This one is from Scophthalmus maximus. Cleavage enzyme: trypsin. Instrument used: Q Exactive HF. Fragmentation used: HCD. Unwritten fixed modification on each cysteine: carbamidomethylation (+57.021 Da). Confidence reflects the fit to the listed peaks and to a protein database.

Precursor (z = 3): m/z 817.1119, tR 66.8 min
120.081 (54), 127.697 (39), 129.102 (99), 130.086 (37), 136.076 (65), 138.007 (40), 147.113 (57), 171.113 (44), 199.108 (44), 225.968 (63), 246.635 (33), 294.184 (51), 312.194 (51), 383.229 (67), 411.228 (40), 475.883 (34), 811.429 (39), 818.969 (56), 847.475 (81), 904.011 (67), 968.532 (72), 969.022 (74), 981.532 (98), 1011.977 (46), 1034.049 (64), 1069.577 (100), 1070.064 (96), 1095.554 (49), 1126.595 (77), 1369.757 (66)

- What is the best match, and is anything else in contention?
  {"TPLAMELGPVAPYKPFQVVTYK": "very high"}

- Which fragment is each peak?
  1069.577 -> y19++, 129.102 -> y1-H2O+, 981.532 -> y8+, 847.475 -> y15++, 968.532 -> y17++, 383.229 -> b4+, 904.011 -> y16++, 1369.757 -> y11+, 136.076 -> Y immonium, 1034.049 -> y18++, 147.113 -> y1+, 818.969 -> y14++, 120.081 -> F immonium, 294.184 -> b3-H2O+, 312.194 -> b3+, 199.108 -> b2+, 171.113 -> a2+, 411.228 -> y3+, 811.429 -> prec-NH3+++, 130.086 -> y1-NH3+

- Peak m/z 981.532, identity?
  That peak, m/z 981.532, is y8+: the last 8 residues (PFQVVTYK), charge 1+.

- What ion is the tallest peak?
  The ion at m/z 1069.577 is y19++, corresponding to the last 19 residues (AMELGPVAPYKPFQVVTYK), charge 2+.